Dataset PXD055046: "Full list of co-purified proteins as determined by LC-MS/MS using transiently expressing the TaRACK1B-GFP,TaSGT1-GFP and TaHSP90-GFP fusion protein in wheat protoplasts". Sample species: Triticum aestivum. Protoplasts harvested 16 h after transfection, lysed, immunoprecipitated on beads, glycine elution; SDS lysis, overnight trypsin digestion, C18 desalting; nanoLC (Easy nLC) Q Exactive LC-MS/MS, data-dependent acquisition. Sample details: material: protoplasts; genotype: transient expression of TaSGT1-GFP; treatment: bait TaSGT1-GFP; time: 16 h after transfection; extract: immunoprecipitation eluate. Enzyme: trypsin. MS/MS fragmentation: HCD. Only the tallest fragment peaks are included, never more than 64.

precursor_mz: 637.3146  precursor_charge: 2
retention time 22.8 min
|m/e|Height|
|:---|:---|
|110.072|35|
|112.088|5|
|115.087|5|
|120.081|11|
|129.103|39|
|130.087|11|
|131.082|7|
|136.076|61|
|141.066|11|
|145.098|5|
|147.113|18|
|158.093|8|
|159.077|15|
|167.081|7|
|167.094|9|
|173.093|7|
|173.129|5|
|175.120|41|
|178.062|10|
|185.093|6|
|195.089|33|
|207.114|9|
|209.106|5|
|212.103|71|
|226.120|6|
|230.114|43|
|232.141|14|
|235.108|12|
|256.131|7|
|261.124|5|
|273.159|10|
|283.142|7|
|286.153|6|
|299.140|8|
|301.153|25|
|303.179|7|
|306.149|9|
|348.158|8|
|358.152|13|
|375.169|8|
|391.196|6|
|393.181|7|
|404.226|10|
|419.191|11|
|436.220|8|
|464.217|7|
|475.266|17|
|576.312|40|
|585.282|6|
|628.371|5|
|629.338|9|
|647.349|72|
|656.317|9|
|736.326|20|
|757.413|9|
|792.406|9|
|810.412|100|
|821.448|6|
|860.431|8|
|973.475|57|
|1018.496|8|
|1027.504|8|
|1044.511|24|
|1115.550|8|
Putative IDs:
1) ASAAYYATATAGR (confidence 99%)
Molecular formula: C55H84N16O19; Calculated mass: 1272.6099 Da; Mass error: +3.8 ppm; Explained intensity: 68%; Cleavages seen: 11 of 12; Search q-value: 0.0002; Precursor neutral mass: 1272.615 Da
Fragment ions: y_8 810.412 | y_7 647.349 | b_3-H2O 212.103 | Y immonium 136.076 | y_9 973.475 | b_3 230.114 | y_1 175.120 | y_6 576.312 | b_4 301.153 | y_10 1044.511 | y_5 475.266 | b_2 159.077 | y_2 232.141 | int AY 235.108 | b_2-H2O 141.066 | y_4 404.226 | a_4 273.159 | int AY-CO 207.114 | y_7-H2O 629.338 | y_8-H2O 792.406 | int AAY 306.149 | a_5 436.220 | y_1-NH3 158.093 | y_11 1115.550 | b_5 464.217 | int AT 173.093 | a_2 131.082 | y_3 303.179 | int SAAY 393.181 | b_4-H2O 283.142 | y_3-NH3 286.153 | int AT-CO 145.098 | R-NH3 immonium 112.088